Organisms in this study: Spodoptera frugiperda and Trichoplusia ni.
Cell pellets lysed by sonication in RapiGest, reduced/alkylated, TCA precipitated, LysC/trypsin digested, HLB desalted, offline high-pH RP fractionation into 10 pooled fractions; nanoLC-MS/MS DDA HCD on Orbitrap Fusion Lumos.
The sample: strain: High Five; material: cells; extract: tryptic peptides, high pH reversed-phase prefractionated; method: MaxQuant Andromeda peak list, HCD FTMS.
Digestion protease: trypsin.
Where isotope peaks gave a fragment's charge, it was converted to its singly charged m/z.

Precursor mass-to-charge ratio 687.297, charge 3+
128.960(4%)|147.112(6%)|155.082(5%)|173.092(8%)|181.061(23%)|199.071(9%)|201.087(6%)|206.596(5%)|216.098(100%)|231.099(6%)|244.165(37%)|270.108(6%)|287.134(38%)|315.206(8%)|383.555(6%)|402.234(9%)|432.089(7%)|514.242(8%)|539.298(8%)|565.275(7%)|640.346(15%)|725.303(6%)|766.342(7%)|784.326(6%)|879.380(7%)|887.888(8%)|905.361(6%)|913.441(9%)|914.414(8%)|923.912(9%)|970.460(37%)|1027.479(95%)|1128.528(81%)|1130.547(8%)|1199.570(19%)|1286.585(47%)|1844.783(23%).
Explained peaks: y1 = 147.112, y2 = 244.165, y3 = 315.206, y4 = 402.234, y5 = 539.298, y6 = 640.346, y9 = 913.441, y10 = 970.460, y11 = 1027.479, y11^2+ = 514.242, y12 = 1128.528, y13 = 1199.570, y14 = 1286.585, y19 = 1844.783, b2 = 216.098, b3 = 287.134, b2-NH3 = 199.071, b3-NH3 = 270.108, int(AT-H2O) = 155.082, int(AT) = 173.092, int(AE) = 201.087, int(ET) = 231.099
Leading candidate: SQAENDESATGGGSETHSAPK [0.99]
Modified residues: none | Formula: C80H126N26O38 | Calculated mass: 2058.8726 Da | Bonds covered: 14 of 20 | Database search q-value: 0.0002 | Order not shown by the fragments: S1-Q2, E4-E7, G13-E15